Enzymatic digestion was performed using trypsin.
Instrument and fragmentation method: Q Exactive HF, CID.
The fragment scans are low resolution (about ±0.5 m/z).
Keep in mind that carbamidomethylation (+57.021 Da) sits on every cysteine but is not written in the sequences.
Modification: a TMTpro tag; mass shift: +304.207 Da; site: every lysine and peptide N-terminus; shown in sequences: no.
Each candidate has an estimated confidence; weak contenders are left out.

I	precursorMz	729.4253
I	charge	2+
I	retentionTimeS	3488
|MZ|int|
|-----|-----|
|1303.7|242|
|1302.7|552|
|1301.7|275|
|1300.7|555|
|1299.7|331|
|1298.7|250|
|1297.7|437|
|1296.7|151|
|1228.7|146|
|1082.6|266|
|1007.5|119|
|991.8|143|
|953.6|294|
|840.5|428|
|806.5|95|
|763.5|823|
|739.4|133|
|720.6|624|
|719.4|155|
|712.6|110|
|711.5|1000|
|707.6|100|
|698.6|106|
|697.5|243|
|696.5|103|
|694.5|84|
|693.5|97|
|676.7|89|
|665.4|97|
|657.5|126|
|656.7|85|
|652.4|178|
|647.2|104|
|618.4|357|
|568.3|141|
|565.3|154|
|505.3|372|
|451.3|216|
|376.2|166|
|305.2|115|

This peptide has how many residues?
8 residues in total.

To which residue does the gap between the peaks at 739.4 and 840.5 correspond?
The gap amounts to 101.1; the matching residue is threonine (T) at residue mass 101.0.

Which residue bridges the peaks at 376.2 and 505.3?
The gap comes to 129.1. The residue that fits is glutamate (E), residue mass 129.0.

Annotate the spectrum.
y1 +K 451.3, y2 +N 565.3, y3 +S 652.4, y4 +S 739.4, y5 +T 840.5, y6 +I 953.6, y7 +E 1082.6, b1 +A 376.2, b2 +E 505.3, b3 +I 618.4, b4 +T 719.4, b5 +S 806.5, b7 +SN 1007.5, prec-H2O²⁺ 720.6

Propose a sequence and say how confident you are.
AEITSSNK
Match confidence: confident

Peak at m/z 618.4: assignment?
m/z 618.4 corresponds to b3, i.e. the first 3 residues (AEI), charge 1+.